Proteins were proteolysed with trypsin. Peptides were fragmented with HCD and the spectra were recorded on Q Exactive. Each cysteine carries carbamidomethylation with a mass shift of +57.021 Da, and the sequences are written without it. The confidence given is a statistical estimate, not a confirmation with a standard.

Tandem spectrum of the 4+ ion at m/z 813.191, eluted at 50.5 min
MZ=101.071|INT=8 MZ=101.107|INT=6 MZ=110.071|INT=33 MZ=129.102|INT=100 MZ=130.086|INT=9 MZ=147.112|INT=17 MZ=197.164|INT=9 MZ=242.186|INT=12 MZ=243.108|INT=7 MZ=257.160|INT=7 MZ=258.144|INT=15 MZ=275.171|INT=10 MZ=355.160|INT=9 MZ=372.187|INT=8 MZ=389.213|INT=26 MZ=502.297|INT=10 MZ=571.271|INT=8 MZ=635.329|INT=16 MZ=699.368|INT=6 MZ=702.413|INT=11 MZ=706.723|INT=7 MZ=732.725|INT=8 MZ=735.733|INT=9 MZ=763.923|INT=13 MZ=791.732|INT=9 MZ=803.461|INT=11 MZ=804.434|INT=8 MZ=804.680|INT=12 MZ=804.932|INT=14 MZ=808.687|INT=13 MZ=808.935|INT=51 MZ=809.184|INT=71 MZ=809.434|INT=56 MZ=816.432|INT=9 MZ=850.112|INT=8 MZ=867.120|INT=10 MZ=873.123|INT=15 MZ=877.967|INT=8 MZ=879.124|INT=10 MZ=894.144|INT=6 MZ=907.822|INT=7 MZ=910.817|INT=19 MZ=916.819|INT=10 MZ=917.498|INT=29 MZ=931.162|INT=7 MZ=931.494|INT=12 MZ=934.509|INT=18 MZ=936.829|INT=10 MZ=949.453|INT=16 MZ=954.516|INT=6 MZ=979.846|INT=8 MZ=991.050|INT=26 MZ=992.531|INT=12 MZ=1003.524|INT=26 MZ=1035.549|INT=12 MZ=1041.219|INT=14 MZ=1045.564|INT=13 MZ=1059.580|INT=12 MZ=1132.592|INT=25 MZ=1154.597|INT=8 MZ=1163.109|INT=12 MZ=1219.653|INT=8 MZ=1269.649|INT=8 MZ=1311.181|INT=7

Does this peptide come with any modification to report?
The answer is no.

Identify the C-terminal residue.
The residue is lysine (K).

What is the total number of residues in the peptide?
Residues: 28.

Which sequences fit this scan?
{"KLAEQELIETSERVQLLHSQNTSLINQK": "99%"}

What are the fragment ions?
Imm-Q 101.07; a1 101.11; Imm-H 110.07; y1-H2O 129.10; y1-NH3 130.09; y1 147.11; b2 242.19; internal QN 243.11; y2-H2O 257.16; y2-NH3 258.14; y2 275.17; y3-NH3 372.19; y3 389.21; y4 502.30; y11^2 635.33; b6 699.37; y6 702.41; b18^3 706.72; y19^3 732.73; b19^3 735.73; y7 803.46; b14-H2O^2 804.93; parent-H2O^4 808.69; parent-NH3^4 808.94; parent-NH3^4 M+1 809.18; parent-NH3^4 M+2 809.43; b21^3 816.43; b22^3 850.11; b15^2 877.97; b23^3 879.12; y23^3 894.14; b24^3 916.82; y8 917.50; b16^2 934.51; y24^3 936.83; b25^3 954.52; y25^3 979.85; b17^2 991.05; b26^3 992.53; y26^3 1003.52; y27^3 1041.22; y9 1045.56; b18^2 1059.58; y10 1132.59; y20-NH3^2 1154.60; y20^2 1163.11; y21^2 1219.65; y11 1269.65

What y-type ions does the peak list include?
y1, y2, y3, y4, y6, y7, y8, y9, y10, y11, y19, y20, y21, y23, y24, y25, y26 and y27.

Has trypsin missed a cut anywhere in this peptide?
Yes: after K1 and R13 (2 in all).